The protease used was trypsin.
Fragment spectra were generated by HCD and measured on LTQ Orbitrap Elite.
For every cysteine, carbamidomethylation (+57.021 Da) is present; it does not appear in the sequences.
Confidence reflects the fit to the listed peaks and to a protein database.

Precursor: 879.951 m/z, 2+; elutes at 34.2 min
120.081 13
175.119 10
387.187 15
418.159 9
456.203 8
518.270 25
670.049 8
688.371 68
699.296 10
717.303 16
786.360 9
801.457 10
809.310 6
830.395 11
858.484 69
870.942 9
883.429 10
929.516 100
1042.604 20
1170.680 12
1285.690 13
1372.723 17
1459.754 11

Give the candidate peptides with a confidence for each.
ADISSDQIAGIGITNQR 99%

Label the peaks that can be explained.
175.119 [y1], 387.187 [b4], 418.159 [internal-SSDQ], 456.203 [b5-H2O], 518.270 [y4], 688.371 [y6], 699.296 [b7-H2O], 717.303 [b7], 801.457 [y7], 830.395 [b8], 858.484 [y8], 870.942 [parent-H2O²⁺], 883.429 [b9-H2O], 929.516 [y9], 1042.604 [y10], 1170.680 [y11], 1285.690 [y12], 1372.723 [y13], 1459.754 [y14]

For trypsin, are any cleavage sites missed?
No, none.

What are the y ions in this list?
y1, y4, y6, y7, y8, y9, y10, y11, y12, y13 and y14.

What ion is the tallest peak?
You are looking at y9 at m/z 929.516, which corresponds to the last 9 residues (AGIGITNQR), charge 1+.

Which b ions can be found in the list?
b4, b7 and b8.